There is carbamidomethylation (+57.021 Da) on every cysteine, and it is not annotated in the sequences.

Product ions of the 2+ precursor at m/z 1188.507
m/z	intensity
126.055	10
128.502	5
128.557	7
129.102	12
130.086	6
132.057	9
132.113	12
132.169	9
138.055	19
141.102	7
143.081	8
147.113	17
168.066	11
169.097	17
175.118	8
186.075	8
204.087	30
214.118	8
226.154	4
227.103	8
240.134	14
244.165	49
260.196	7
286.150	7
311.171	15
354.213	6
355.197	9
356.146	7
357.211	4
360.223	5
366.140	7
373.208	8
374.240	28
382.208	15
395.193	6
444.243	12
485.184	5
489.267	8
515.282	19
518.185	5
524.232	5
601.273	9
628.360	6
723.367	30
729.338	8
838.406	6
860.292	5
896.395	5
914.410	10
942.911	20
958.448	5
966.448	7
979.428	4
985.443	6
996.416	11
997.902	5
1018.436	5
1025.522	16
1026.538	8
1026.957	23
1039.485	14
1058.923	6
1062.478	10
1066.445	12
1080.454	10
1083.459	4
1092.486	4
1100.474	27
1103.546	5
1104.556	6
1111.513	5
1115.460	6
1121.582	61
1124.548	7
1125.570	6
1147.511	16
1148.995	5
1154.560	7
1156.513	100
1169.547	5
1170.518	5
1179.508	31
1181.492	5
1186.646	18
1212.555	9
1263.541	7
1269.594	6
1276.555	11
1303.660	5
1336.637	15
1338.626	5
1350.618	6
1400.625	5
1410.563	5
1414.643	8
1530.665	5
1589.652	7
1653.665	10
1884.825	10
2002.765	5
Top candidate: ERWEQGQADYM(ox)GADSFDNIK [90%]
Modifications: oxidation on M11 | Calculated mass: 2375.0124 Da | Share of listed intensity explained: 36% | Protein match: Glycogenin-1 (GYG1, P46976) | Order not fixed by the main ion series: E1-R2, W3-E4, G6-Q7, G12-A13, S15-F16
Matched peaks:
147.113	y1
260.196	y2
374.240	y3
489.267	y4
723.367	y6
838.406	y7
966.448	y9
1276.555	y11
286.150	b2
601.273	b4
729.338	b5
914.410	b7
985.443	b8
1100.474	b9
1263.541	b10
1410.563	b11
1653.665	b14
2002.765	b17
1058.923	b18²⁺
1115.460	b19²⁺
129.102	y1-H2O
130.086	y1-NH3
357.211	y3-NH3
1212.555	y11-CH4SO
896.395	b7-H2O
1083.459	b9-NH3
1589.652	b14-CH4SO
444.243	a3
1156.513	precursor-CH4SO²⁺
1179.508	precursor-H2O²⁺

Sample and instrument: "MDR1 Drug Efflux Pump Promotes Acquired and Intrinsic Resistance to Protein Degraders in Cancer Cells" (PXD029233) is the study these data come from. organism=Homo sapiens. Experimental condition: strain: SUM159; material: cancer cells; resistance: MZ1-resistant; extract: total proteome. The peptides result from digestion with trypsin. Precursors were fragmented using HCD.